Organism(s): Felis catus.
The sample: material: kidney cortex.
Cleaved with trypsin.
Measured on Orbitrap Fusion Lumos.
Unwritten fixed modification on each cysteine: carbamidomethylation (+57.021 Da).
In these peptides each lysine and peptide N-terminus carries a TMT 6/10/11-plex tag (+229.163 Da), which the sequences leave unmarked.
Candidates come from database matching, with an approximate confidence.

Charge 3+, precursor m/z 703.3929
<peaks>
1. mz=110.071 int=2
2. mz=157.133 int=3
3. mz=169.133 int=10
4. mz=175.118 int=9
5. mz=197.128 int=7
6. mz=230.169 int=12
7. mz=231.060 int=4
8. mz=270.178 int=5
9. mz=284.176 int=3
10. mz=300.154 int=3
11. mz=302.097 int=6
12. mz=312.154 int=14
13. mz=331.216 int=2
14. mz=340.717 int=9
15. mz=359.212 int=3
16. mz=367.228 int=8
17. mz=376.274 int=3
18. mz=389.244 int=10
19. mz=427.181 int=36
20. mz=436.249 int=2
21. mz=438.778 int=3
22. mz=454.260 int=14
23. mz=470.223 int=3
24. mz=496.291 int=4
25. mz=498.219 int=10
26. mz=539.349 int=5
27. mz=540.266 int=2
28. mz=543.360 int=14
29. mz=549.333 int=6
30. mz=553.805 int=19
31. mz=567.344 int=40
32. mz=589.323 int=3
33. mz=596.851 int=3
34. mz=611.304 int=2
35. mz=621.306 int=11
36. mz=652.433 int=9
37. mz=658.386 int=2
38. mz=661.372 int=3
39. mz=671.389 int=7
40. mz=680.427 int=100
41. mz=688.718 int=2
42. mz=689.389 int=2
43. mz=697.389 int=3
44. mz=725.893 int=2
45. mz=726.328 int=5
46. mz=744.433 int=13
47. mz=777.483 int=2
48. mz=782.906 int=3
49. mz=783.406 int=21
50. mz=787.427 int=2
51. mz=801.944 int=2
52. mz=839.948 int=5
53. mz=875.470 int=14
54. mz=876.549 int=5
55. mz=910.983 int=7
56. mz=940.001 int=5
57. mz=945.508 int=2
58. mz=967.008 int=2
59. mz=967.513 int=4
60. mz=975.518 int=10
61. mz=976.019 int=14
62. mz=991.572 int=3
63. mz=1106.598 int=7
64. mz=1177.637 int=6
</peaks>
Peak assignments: 175.118 y1 | 230.169 tag ion | 300.154 internal DLA | 331.216 a1 | 359.212 b1 | 543.360 y5 | 596.851 b6++ | 621.306 b3 | 658.386 y6 | 661.372 b7++ | 697.389 p-H2O+++ | 725.893 b8++ | 744.433 y11++ | 783.406 b9++ | 787.427 y7 | 801.944 y12++ | 839.948 b10++ | 875.470 b11++ | 910.983 b12++
Sequence: EFDLTKEEDLAALR (0.99)
Chemical formula: C88[13C]8H156N20[15N]2O30
Calculated monoisotopic mass: 2107.1567 Da
Precursor mass error: +0.1 ppm
Protein's organism: Felis catus
Order taken from the database: L4-K6